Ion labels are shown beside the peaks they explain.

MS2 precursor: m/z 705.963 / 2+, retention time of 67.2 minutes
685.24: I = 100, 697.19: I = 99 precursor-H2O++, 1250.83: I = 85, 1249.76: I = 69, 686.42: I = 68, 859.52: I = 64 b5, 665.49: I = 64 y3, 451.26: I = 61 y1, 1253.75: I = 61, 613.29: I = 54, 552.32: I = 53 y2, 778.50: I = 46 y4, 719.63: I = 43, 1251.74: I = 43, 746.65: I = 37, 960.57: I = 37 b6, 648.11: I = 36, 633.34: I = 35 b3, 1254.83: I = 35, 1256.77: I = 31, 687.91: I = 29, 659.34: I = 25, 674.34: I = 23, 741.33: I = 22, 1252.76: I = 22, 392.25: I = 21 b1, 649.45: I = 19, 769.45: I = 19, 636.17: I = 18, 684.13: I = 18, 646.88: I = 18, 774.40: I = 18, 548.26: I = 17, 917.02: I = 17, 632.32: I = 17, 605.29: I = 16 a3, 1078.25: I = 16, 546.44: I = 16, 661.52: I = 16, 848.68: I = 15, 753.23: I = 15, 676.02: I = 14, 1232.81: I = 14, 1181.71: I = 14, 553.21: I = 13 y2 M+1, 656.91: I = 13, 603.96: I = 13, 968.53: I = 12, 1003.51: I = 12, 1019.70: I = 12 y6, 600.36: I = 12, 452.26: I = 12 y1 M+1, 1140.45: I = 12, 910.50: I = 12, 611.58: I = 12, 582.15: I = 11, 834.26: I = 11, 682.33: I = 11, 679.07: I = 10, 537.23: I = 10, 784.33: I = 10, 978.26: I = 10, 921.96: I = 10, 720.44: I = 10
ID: (tmtpro)-SLQLLTK(tmtpro) (good)
Mods: a TMTpro tag on the N-terminus and a TMTpro tag on K7
Chemical formula: C52[13C]14H117N11[15N]4O17
Monoisotopic mass: 1409.9103 Da
Share of listed intensity explained: 30%
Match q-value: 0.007
Neutral mass: 1409.911 Da

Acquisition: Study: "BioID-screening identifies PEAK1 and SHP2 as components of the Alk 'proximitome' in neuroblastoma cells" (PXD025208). Sample: Homo sapiens. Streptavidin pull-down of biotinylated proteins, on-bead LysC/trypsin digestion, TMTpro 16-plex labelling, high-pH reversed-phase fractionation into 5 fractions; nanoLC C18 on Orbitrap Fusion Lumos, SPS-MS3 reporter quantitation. The sample: strain: neuroblastoma cell line expressing inducible ALK-BirA*; material: cells; extract: streptavidin pull-down of biotinylated proteins. Protein digestion was performed with trypsin. Mass spectrometer Orbitrap Fusion Lumos, fragmentation CID. Fragment m/z values are accurate only to about 0.5.